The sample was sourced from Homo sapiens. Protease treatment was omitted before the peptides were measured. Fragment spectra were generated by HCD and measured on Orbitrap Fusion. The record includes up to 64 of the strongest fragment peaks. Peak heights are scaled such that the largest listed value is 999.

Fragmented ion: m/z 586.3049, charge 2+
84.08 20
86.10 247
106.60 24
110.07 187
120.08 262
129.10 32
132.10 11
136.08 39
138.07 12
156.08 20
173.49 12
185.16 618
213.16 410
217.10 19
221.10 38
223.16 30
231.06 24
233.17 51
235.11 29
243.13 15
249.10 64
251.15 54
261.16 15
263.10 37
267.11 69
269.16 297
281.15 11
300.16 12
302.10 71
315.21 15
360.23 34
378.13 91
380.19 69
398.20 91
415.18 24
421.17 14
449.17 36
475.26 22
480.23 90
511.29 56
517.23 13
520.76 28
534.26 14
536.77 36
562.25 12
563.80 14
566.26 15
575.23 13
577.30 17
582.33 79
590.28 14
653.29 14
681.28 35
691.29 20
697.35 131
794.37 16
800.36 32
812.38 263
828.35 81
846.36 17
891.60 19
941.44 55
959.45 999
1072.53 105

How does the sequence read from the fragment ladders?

Precursor: m/z 586.3049; charge: 2+; neutral mass: 1170.595 Da.

From a start of water plus a proton (19.018), the y ions read from the C-terminal end:
y1 132.10: +113.08 = L/I
y2 269.16: +137.06 = H
y3 398.20: +129.04 = E
y4 511.29: +113.09 = L/I
y5 582.33: +71.04 = A
y6 697.35: +115.02 = D
y7 812.38: +115.03 = D
y8 959.45: +147.07 = F
y9 1072.53: +113.08 = L/I
MH+ minus the last y ion: 99.07 = V

For the b series, read from the N-terminus and start from a proton (1.007):
b2 213.16: +212.15 = a gap that may be L/I + V (this step gives no order)
b3 360.23: +147.07 = F
b4 475.26: +115.03 = D
b5 590.28: +115.02 = D

Assigned peptide VLFDDALEHL, theoretical mass 1170.592 Da. Telling L from I takes more than these masses.

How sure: 0.99
Interpreted peaks:
86.10	immonium L/I
110.07	immonium H
120.08	immonium F
132.10	y1
185.16	a2
213.16	b2
231.06	int(DD)
233.17	int(LF-CO)
235.11	int(FD-CO)
243.13	int(LE)
249.10	int(EH-H2O)
251.15	y2-H2O
261.16	int(LF)
263.10	int(FD)
267.11	int(EH)
269.16	y2
300.16	int(DAL)
302.10	int(DDA)
360.23	b3
378.13	int(FDD)
380.19	y3-H2O
398.20	y3
415.18	int(DDAL)
449.17	int(FDDA)
475.26	b4
480.23	y8^2
511.29	y4
520.76	b9^2
536.77	y9^2
577.30	precursor-H2O^2
582.33	y5
590.28	b5
697.35	y6
794.37	y7-H2O
812.38	y7
941.44	y8-H2O
959.45	y8
1072.53	y9